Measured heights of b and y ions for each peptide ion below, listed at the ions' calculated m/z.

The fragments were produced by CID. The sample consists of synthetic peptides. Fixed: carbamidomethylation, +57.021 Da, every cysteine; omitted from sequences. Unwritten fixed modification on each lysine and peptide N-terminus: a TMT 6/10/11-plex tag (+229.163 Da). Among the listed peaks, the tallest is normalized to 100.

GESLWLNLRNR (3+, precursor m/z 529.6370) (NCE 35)
175.119,11.0 <y1>
223.135,1.0 <y3^2>
279.677,7.0 <y4^2>
287.192,2.0 <b1>
289.162,10.0 <y2>
336.699,3.0 <y5^2>
393.241,11.0 <y6^2>
416.234,16.0 <b2>
445.263,5.0 <y3>
486.280,15.0 <y7^2>
503.266,30.0 <b3>
542.822,10.0 <y8^2>
558.347,5.0 <y4>
586.338,45.0 <y9^2>
616.350,100.0 <b4>
649.875,36.0 <b9^2>
650.860,10.0 <y10^2>
672.390,9.0 <y5>
706.896,66.0 <b10^2>
785.474,7.0 <y6>
802.430,56.0 <b5>
915.514,10.0 <b6>
971.553,1.0 <y7>
1029.557,5.0 <b7>

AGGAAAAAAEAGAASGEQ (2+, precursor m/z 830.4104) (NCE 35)
301.207,4.5 <b1>
333.140,6.8 <y3>
358.229,2.3 <b2>
415.250,2.3 <b3>
420.173,45.5 <y4>
486.287,20.5 <b4>
491.210,34.1 <y5>
557.324,20.5 <b5>
562.247,18.2 <y6>
619.268,52.3 <y7>
628.362,31.8 <b6>
690.305,77.3 <y8>
699.399,50.0 <b7>
770.436,79.5 <b8>
819.348,27.3 <y9>
841.473,56.8 <b9>
890.385,50.0 <y10>
961.422,38.6 <y11>
970.516,100.0 <b10>
1032.459,25.0 <y12>
1041.553,86.4 <b11>
1098.574,25.0 <b12>
1103.496,11.4 <y13>
1169.611,88.6 <b13>
1174.533,6.8 <y14>
1240.648,81.8 <b14>
1245.571,2.3 <y15>
1327.680,27.3 <b15>
1359.614,4.5 <y17>
1384.702,6.8 <b16>
1513.744,11.4 <b17>

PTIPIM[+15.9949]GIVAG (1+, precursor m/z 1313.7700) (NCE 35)
428.271,14.0 <b2>
541.355,70.0 <b3>
563.286,5.0 <y6>
638.407,3.0 <b4>
751.492,27.0 <b5>
773.423,22.0 <y8>
886.507,3.0 <y9>
898.527,16.0 <b6>
955.548,14.0 <b7>
1068.632,55.0 <b8>
1167.701,76.0 <b9>
1238.738,100.0 <b10>

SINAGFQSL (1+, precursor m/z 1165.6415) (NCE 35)
430.286,11.0 <b2>
544.329,33.0 <b3>
615.366,29.0 <b4>
672.388,33.0 <b5>
736.362,2.0 <y7>
819.456,60.0 <b6>
849.446,3.0 <y8>
947.515,100.0 <b7>
1034.547,58.0 <b8>

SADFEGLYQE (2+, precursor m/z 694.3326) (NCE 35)
276.119,12.0 <y2>
439.182,22.0 <y3>
503.266,2.0 <b3>
552.266,2.0 <y4>
609.288,8.0 <y5>
650.335,12.0 <b4>
738.330,5.0 <y6>
779.377,13.0 <b5>
836.399,12.0 <b6>
885.399,2.0 <y7>
949.483,100.0 <b7>
1112.546,45.0 <b8>
1240.605,1.0 <b9>

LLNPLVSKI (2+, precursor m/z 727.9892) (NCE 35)
343.254,37.0 <b1>
456.338,38.0 <b2>
489.360,9.0 <y2>
570.381,80.0 <b3>
576.392,41.0 <y3>
662.442,32.0 <b8^2>
667.434,5.0 <b4>
675.460,18.0 <y4>
780.518,17.0 <b5>
788.544,7.0 <y5>
879.586,25.0 <b6>
885.597,100.0 <y6>
966.619,7.0 <b7>
999.640,48.0 <y7>
1112.724,33.0 <y8>

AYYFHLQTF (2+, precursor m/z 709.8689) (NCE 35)
395.193,3.0 <y3>
456.234,49.0 <b5^2>
464.271,2.0 <b2>
508.277,1.0 <y4>
512.776,31.0 <b6^2>
576.806,100.0 <b7^2>
627.334,53.0 <b3>
645.336,5.0 <y5>
774.402,26.0 <b4>
792.404,2.0 <y6>
911.461,30.0 <b5>
1024.545,30.0 <b6>
1152.604,1.0 <b7>